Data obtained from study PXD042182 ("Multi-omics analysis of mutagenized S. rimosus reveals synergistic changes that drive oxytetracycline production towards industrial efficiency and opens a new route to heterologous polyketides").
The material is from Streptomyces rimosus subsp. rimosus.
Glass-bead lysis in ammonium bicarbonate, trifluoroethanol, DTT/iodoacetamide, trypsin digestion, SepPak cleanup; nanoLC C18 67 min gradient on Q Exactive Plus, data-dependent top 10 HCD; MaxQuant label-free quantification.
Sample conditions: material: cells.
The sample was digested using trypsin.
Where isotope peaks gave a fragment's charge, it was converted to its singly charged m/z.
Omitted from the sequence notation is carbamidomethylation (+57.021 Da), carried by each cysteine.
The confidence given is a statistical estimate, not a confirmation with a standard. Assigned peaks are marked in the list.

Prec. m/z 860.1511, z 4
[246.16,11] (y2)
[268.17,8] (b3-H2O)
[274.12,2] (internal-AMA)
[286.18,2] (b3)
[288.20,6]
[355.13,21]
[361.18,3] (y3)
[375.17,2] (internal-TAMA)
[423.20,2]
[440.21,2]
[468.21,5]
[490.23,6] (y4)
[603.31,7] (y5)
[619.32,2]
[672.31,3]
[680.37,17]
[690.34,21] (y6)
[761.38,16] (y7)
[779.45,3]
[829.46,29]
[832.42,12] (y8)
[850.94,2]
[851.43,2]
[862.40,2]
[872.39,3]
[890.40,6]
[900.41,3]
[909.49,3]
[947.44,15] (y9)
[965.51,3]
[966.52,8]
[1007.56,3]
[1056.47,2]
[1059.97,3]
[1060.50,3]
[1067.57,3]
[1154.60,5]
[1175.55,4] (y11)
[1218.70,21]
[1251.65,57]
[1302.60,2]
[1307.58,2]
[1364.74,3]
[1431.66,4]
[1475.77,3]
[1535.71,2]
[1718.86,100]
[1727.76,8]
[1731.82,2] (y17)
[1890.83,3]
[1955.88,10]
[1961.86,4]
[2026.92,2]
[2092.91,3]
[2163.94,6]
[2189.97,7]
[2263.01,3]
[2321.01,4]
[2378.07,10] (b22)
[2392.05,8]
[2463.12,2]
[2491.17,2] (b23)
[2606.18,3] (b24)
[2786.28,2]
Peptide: LTAMAYPEGHPYHHTPIGSMADLDAASLEDAR - 90%
Mods: none
Molecular formula: C149H225N41O49S2
Precursor error: -1.8 ppm
Explained intensity: 24%
Bond coverage: 12 of 31
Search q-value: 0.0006
Protein match: Protease 3 (ptrA1, A0ABY3YYB7)
Residues: 161-192
Species: Streptomyces rimosus